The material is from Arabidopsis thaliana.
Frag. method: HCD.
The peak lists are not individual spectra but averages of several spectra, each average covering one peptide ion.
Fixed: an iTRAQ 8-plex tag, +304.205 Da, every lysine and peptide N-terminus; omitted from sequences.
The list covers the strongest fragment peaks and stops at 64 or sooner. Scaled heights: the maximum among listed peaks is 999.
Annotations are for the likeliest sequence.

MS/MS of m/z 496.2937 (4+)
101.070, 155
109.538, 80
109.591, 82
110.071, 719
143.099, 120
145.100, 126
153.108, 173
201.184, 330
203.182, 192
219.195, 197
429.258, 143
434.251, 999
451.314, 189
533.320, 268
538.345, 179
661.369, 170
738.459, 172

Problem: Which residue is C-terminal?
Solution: Lysine (K)

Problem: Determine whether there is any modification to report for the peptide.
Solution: No, none.

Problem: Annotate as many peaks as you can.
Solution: 451.31 [y1], 538.35 [y2], 738.46 [y4], 434.25 [b1], 533.32 [b2], 661.37 [b3], 429.26 [y5-H2O++], 101.07 [Imm-Q], 110.07 [Imm-H]

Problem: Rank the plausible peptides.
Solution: EVQLVSFHTVSK
Chance of being right: 0.99

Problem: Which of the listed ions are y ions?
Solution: y1, y2 and y4.

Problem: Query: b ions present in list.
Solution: b1, b2 and b3.

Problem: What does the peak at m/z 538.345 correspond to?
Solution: m/z 538.345 = y2; the last 2 residues (SK), charge 1+.